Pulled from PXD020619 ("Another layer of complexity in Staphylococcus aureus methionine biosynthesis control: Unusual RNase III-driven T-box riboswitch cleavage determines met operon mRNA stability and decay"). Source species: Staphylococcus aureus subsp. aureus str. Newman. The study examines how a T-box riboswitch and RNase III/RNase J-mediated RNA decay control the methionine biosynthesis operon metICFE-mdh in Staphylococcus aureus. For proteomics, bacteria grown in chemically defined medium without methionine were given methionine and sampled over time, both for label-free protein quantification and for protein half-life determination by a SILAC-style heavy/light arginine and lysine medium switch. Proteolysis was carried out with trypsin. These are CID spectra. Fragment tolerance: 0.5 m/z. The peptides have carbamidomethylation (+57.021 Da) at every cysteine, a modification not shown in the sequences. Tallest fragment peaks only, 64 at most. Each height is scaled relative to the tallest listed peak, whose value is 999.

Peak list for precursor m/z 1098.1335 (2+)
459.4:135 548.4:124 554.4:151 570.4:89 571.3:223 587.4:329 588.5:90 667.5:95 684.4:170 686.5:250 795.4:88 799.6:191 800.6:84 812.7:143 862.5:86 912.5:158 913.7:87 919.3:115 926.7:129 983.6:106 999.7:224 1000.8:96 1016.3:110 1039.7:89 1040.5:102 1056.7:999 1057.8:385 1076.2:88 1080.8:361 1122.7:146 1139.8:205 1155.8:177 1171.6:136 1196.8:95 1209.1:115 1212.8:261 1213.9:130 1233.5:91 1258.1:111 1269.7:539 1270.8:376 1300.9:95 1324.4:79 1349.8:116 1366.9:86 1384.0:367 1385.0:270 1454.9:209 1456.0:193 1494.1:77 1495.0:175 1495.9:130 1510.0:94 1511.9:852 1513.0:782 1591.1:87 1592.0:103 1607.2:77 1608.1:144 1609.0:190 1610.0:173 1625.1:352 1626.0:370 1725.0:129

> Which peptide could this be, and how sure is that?
MNILVIGANGGVGSLLVQQLAK [confident]

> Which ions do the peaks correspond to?
459.4: y4 | 554.4: b5-NH3 | 570.4: y5-NH3 | 571.3: b5 | 587.4: y5 | 588.5: y5+i | 667.5: b6-NH3 | 684.4: b6 | 686.5: y6 | 795.4: b8-NH3 | 799.6: y7 | 800.6: y7+i | 812.7: b8 | 862.5: y18^2 | 912.5: y8 | 913.7: y8+i | 919.3: y19^2 | 926.7: b9 | 983.6: b10 | 999.7: y9 | 1000.8: y9+i | 1039.7: y10-NH3 | 1040.5: b11 | 1056.7: y10 | 1057.8: y10+i | 1122.7: b12-NH3 | 1139.8: b12 | 1155.8: y11 | 1196.8: b13 | 1212.8: y12 | 1213.9: y12+i | 1269.7: y13 | 1270.8: y13+i | 1366.9: y14-NH3 | 1384.0: y14 | 1385.0: y14+i | 1454.9: y15 | 1456.0: y15+i | 1494.1: y16-H2O | 1495.0: y16-NH3 | 1495.9: y16-NH3+i | 1510.0: b16 | 1511.9: y16 | 1513.0: y16+i | 1591.1: b17-H2O | 1592.0: b17-NH3 | 1607.2: y17-H2O | 1609.0: b17 | 1610.0: b17+i | 1625.1: y17 | 1626.0: y17+i

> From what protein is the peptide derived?
Uncharacterized protein (NWMN_2048, A0A0H3KI18), residues 1 to 22.

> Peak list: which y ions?
y4, y5, y6, y7, y8, y9, y10, y11, y12, y13, y14, y15, y16, y17, y18 and y19.

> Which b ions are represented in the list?
b5, b6, b8, b9, b10, b11, b12, b13, b16 and b17.

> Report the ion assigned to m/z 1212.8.
The peak at m/z 1212.8 belongs to y12, i.e. the last 12 residues (GVGSLLVQQLAK), charge 1+.